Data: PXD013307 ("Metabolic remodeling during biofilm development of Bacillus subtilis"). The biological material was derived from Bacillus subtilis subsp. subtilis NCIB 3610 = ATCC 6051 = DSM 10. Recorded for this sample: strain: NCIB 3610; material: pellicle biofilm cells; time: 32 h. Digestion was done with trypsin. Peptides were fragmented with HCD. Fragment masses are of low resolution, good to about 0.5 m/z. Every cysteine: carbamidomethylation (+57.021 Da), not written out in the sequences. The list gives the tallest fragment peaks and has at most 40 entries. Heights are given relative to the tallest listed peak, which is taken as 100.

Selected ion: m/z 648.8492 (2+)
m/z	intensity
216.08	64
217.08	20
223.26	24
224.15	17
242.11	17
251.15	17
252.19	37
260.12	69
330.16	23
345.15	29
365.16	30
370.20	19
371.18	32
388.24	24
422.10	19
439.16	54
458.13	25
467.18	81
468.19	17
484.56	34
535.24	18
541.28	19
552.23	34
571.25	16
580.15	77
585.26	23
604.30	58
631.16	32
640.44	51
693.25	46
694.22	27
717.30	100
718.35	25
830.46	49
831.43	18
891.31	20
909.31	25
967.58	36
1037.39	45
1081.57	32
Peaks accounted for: 260.12: y2, 388.24: y3, 604.30: y5, 717.30: y6, 830.46: y7, 967.58: y8, 484.56: y8 2+, 1081.57: y9, 541.28: y9 2+, 216.08: b2, 330.16: b3, 467.18: b4, 580.15: b5, 693.25: b6, 909.31: b8, 1037.39: b9, 242.11: y2-H2O, 370.20: y3-H2O, 371.18: y3-NH3, 891.31: b8-H2O, 439.16: a4, 468.19: b4 isotope, 694.22: b6 isotope, 718.35: y6 isotope, 831.43: y7 isotope
ID: SQNHILSEQLK
Confidence: firm, 99%
Could also be: none in contention
Molecular formula: C55H93N17O19
Calculated monoisotopic mass: 1295.6834 Da
Intensity explained: 72%
Backbone bonds with an ion: 7 of 10
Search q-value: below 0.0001
Observed mass: 1295.684 Da